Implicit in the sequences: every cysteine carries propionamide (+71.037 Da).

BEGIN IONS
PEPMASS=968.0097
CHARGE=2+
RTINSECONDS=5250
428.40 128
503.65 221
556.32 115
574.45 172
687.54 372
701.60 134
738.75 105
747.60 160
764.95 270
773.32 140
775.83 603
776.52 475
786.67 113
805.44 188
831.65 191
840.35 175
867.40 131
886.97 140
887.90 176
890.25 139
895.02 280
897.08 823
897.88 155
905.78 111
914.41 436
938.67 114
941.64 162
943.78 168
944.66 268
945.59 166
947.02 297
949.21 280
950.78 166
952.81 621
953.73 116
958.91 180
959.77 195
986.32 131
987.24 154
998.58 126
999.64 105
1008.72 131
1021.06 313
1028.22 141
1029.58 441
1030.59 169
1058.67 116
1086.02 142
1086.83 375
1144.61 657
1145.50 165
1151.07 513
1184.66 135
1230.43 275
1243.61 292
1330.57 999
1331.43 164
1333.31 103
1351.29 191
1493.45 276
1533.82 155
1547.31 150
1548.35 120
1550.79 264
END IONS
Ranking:
  AALEGYSVDDQVLADKLK (very high, 99%)
Monoisotopic mass: 1933.9997 Da; Backbone bonds with an ion: 12 of 17; Observed mass: 1934.005 Da
Peak identities: 556.32 (y(5)-H2O); 574.45 (y(5)); 687.54 (y(6)); 747.60 (y(13)++); 773.32 (b(8)-H2O); 775.83 (y(14)++); 786.67 (y(7)); 840.35 (y(15)++); 897.08 (y(16)++); 914.41 (y(8)); 958.91 (precursor-H2O++); 1029.58 (y(9)); 1030.59 (y(9) 13C); 1144.61 (y(10)); 1145.50 (y(10) 13C); 1230.43 (b(12)-H2O); 1243.61 (y(11)); 1330.57 (y(12)); 1331.43 (y(12) 13C); 1533.82 (y(14)-NH3); 1550.79 (y(14))

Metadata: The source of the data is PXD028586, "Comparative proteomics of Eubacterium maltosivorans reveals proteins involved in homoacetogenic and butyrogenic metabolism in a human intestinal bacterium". Organism of origin: Eubacterium maltosivorans. Eubacterium maltosivorans, a human intestinal acetogen, was grown on lactate plus acetate, on H2/CO2, or on glucose to find proteins involved in lactate use and in the Wood-Ljungdahl pathway. Cell proteomes from each growth condition (three biological replicates each) were compared. Experimental condition: material: cells; time: late exponential phase. Proteolysis was carried out with trypsin. Instrument: LTQ Orbitrap; fragmentation: CID. The fragment scans are low resolution (about ±0.5 m/z).